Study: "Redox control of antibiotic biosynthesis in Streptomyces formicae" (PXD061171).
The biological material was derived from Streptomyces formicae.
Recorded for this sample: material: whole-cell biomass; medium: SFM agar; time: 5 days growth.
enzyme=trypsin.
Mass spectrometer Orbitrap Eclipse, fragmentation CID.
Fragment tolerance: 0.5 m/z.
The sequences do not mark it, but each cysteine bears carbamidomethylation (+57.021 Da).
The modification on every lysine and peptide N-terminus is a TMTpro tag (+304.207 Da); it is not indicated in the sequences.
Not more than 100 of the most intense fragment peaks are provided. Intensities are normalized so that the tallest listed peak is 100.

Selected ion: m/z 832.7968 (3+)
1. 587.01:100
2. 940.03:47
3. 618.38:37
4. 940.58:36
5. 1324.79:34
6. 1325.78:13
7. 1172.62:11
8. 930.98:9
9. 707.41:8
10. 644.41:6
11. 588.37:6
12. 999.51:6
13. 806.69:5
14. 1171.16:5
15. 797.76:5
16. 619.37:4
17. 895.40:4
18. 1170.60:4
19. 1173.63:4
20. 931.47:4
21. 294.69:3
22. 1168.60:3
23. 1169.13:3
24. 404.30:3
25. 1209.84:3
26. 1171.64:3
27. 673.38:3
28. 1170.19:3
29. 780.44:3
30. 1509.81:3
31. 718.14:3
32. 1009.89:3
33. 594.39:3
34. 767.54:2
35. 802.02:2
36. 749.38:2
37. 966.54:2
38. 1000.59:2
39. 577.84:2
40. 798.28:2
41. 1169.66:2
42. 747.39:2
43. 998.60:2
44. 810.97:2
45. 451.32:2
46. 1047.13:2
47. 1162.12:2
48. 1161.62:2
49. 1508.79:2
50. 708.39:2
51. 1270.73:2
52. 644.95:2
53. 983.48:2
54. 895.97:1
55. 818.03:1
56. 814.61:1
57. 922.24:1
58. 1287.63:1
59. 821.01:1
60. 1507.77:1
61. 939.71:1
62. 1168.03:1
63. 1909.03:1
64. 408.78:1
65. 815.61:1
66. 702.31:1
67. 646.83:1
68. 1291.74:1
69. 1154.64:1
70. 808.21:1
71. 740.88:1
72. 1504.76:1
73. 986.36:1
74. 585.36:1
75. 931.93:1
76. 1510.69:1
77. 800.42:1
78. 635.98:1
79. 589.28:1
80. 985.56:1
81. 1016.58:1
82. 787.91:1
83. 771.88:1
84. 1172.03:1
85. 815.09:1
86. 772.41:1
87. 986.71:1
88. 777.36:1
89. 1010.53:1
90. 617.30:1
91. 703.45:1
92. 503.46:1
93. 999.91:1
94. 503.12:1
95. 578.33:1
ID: VVDPLGNPIDGLGEIDTVGRR
Reliability: confident, 99%
Also possible: -
Modified residues: only the fixed ones; Molecular formula: C102[13C]7H183N29[15N]2O35; Calculated monoisotopic mass: 2495.3668 Da; Error: +0.7 ppm; Bonds covered: 7 of 20; Protein's organism: Streptomyces formicae; Measured neutral mass: 2495.369 Da
Ions assigned: 587.01 [y11^2] | 940.03 [y18^2] | 618.38 [b3] | 1324.79 [b10] | 1325.78 [b10 iso1] | 1172.62 [y11] | 930.98 [y18-H2O^2] | 644.41 [y12^2] | 588.37 [y5] | 999.51 [b7] | 806.69 [y15^2] | 619.37 [b3 iso1] | 1173.63 [y11 iso1] | 294.69 [y5^2] | 404.30 [b1] | 1209.84 [b9] | 767.54 [b13-H2O^2] | 749.38 [y14^2] | 577.84 [y11-H2O^2] | 1287.63 [y12] | 1909.03 [b16] | 589.28 [y5 iso1]